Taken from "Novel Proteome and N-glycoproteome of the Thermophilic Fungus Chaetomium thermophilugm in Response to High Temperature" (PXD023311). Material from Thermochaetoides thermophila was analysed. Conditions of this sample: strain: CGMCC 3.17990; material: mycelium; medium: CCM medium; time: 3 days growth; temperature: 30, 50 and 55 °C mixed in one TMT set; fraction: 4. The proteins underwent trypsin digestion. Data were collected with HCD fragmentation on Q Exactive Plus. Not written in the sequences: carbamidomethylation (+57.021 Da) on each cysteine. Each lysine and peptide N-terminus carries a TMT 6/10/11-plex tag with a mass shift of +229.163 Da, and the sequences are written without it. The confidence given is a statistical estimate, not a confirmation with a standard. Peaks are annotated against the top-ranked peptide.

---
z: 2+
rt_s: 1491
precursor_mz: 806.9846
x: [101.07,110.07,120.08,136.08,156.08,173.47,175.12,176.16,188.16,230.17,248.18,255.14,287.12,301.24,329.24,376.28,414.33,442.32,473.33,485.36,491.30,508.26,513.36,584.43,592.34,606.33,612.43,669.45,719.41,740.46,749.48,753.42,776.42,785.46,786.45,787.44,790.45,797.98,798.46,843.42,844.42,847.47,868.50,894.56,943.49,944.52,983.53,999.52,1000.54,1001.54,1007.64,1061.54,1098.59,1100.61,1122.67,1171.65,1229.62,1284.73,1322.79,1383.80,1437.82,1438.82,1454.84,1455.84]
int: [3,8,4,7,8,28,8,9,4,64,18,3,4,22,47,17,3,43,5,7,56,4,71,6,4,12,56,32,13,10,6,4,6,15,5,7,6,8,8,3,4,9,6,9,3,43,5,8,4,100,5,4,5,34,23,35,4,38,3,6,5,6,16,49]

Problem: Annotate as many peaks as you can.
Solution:
491.30,y2
606.33,y3
719.41,y4
790.45,y5
847.47,y6
944.52,y7
1001.54,y8
1100.61,y9
1171.65,y10
1284.73,y11
329.24,b1
442.32,b2
513.36,b3
612.43,b4
669.45,b5
894.56,b8
1007.64,b9
1122.67,b10
740.46,b11^2
983.53,y8-H2O
301.24,a1
414.33,a2
485.36,a3
584.43,a4
797.98,prec-H2O^2
230.17,whole tag

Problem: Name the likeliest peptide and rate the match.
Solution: VLAVGPGALDKD
ID confidence: 99%

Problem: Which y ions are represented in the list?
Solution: y2, y3, y4, y5, y6, y7, y8, y9, y10 and y11.

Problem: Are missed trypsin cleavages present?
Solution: The chain stayed uncut after K11, which makes 1.

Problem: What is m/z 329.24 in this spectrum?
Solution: The m/z 329.24 peak is b1, meaning the first residue (V), charge 1+.